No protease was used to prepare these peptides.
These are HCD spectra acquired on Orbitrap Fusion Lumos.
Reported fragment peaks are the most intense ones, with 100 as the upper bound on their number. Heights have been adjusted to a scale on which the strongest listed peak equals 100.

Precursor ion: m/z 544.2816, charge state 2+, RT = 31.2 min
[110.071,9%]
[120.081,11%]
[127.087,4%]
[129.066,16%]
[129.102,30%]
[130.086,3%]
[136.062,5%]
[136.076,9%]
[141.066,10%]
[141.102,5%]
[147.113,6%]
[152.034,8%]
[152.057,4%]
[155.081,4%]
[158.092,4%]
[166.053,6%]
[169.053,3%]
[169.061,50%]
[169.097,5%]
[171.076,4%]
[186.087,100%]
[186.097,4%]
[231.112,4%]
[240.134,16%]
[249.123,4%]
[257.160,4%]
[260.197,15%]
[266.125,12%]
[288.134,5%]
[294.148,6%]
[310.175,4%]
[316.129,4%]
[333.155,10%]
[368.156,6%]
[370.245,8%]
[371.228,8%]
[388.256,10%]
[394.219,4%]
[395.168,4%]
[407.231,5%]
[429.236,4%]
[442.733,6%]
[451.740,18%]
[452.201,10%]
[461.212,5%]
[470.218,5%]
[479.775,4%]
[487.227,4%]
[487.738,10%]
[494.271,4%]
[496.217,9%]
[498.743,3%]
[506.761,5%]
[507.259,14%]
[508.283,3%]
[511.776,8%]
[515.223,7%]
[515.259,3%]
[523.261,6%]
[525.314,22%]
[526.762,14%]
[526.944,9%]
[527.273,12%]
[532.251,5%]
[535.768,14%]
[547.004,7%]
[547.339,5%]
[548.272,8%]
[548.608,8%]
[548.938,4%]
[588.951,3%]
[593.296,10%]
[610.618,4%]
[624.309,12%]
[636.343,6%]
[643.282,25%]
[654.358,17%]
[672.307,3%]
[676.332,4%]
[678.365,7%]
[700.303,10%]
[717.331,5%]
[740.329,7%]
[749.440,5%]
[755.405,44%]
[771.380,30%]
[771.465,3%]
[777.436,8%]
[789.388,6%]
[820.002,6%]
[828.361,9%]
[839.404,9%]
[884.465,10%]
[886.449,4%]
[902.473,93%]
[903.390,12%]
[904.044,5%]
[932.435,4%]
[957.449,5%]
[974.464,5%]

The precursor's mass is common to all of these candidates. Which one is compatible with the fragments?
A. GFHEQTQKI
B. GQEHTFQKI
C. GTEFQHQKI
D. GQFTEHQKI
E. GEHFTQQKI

D.

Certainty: firm
Ion assignments: 110.071 = imm H, 120.081 = imm F, 158.092 = a2, 169.061 = b2-17, 186.087 = b2, 231.112 = int. FT-18, 249.123 = int. FT, 257.160 = int. QK, 260.197 = y2, 266.125 = int. HQ, 316.129 = b3-17, 333.155 = b3, 368.156 = int. TEH, 370.245 = y3-18, 371.228 = y3-17, 388.256 = y3, 394.219 = int. HQK, 395.168 = int. EHQ, 442.733 = y7-18^2, 451.740 = y7^2, 470.218 = b8-17^2, 496.217 = int. TEHQ, 506.761 = y8-18^2, 507.259 = y8-17^2, 508.283 = y4-17, 515.223 = int. FTEH, 523.261 = int. EHQK, 525.314 = y4, 535.768 = p-17^2, 636.343 = y5-18, 654.358 = y5, 672.307 = a6, 700.303 = b6, 755.405 = y6, 828.361 = b7, 884.465 = y7-18, 902.473 = y7